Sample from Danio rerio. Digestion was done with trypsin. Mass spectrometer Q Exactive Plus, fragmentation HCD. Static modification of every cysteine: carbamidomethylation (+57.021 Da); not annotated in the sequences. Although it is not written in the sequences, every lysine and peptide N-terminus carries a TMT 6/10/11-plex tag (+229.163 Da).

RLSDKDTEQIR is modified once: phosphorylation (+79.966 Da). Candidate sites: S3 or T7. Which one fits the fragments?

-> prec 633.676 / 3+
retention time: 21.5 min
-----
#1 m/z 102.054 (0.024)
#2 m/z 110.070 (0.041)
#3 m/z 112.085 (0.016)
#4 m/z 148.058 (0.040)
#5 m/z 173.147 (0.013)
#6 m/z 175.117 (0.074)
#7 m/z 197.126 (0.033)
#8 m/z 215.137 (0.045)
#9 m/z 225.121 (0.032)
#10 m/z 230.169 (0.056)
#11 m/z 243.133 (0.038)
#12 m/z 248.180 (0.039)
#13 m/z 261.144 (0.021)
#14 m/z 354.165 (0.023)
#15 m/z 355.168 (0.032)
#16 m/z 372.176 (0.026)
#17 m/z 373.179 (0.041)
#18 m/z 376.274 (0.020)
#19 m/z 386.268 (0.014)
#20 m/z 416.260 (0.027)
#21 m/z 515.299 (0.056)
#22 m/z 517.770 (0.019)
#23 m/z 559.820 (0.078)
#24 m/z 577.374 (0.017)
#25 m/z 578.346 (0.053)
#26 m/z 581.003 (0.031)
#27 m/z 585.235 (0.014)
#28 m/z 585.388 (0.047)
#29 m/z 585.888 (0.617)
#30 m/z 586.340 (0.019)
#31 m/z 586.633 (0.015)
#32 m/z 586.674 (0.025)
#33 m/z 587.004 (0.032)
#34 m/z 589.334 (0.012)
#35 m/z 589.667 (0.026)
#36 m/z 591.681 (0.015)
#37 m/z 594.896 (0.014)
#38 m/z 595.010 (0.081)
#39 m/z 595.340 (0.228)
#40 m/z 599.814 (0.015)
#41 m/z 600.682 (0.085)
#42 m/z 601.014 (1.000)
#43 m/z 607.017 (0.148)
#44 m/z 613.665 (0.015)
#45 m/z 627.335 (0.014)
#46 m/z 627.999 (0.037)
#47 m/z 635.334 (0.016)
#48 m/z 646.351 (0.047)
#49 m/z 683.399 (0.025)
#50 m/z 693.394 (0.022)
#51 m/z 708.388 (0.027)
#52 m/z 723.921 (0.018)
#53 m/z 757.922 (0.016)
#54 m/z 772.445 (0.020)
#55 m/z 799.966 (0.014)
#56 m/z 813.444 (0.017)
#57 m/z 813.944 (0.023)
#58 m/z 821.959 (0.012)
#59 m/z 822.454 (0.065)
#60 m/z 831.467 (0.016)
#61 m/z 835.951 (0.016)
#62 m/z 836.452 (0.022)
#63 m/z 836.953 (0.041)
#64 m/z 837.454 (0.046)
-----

For y7 2+ at 559.820, b6 2+ at 627.335 and y5 at 646.351, S3 gives a match and placement on T7 gives none. With the modification at S3, the peptide reads RLS[Phospho]DKDTEQIR.

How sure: 99%
Assigned peaks: 175.117 (y1); 416.260 (y3); 646.351 (y5); 559.820 (y7 2+); 386.268 (b1); 627.335 (b6 2+); 708.388 (y10-H3PO4 2+); 683.399 (b4-H3PO4); 578.346 (b6-H3PO4 2+); 693.394 (b8-H3PO4 2+); 601.014 (precursor-H3PO4 3+); 627.999 (precursor-NH3 3+); 102.054 (imm(E)); 112.085 (imm(R-NH3)); 230.169 (cleaved tag)